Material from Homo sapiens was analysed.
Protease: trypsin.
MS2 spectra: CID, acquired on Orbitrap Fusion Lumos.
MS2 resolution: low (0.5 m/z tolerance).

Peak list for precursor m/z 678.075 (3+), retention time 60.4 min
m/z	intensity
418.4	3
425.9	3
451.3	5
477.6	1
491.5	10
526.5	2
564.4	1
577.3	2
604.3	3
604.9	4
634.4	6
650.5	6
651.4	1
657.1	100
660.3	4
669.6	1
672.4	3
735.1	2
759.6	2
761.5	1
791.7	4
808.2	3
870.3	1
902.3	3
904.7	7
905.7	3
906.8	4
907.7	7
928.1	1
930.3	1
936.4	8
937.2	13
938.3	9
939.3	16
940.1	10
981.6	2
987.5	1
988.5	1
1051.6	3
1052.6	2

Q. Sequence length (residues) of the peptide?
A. 9 residues long.

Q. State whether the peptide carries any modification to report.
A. Modified: yes (a TMTpro tag on the N-terminus, a TMTpro tag on K2, oxidation on M6 and a TMTpro tag on K9).

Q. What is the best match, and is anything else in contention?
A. (tmtpro)-LK(tmtpro)MPEM(ox)NIK(tmtpro), confident

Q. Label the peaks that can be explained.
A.
b1	418.4
b2 2+	425.9
y1	451.3
b3 2+	491.5
b5 2+	604.3
y3-H2O	660.3
b8 2+	791.7
y8 2+	808.2
y6	1051.6
y6 13C	1052.6

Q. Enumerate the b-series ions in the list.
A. b1, b2, b3, b5 and b8.

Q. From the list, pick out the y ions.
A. y1, y6 and y8.

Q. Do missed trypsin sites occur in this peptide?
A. After K2; 1 in total.